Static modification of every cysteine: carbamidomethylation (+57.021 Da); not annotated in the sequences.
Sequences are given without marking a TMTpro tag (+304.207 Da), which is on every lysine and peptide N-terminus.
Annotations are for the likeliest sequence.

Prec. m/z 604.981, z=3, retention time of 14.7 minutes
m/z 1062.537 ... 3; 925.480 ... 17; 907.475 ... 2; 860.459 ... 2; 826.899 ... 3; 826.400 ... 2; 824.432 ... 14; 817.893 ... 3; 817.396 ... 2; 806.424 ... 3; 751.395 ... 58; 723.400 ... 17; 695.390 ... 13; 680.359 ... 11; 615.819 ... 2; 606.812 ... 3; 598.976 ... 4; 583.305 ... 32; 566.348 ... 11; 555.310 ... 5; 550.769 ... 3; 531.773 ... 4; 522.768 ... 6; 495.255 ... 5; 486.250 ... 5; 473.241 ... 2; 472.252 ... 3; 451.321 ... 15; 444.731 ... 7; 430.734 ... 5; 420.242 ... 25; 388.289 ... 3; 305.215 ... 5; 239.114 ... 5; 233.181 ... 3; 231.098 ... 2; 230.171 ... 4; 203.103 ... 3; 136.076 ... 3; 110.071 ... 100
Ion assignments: 451.32 (y1), 566.35 (y2), 695.39 (y3), 824.43 (y4), 925.48 (y5), 1062.54 (y6), 531.77 (y6++), 615.82 (y8++), 420.24 (b1), 583.31 (b2), 680.36 (b3), 751.40 (b4), 444.73 (b5++), 495.26 (b6++), 806.42 (y4-H2O), 907.48 (y5-H2O), 522.77 (y6-H2O++), 606.81 (y8-H2O++), 486.25 (b6-H2O++), 550.77 (b7-H2O++), 555.31 (a2), 723.40 (a4), 598.98 (precursor-H2O+++), 203.10 (int(TE-CO)), 231.10 (int(TE)), 239.11 (int(HT)), 110.07 (Imm-H), 136.08 (Imm-Y), 305.22 (intact tag)
Putative peptide: DYPAHTEEDK
How sure: 99%
Alternative assignments: none
Chemical formula: C67[13C]14H123N15[15N]4O27; Backbone bonds with an ion: 9 of 9; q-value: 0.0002; Protein: Regulator of microtubule dynamics protein 1 (RMDN1, Q96DB5); Species: Homo sapiens; Neutral mass: 1811.921 Da; Residues whose order the peaks leave open: none

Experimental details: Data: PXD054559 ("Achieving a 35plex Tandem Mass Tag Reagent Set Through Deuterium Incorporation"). The sample originates from Homo sapiens. Experimental condition: material: cells. Proteolysis: trypsin. Frag. method: HCD.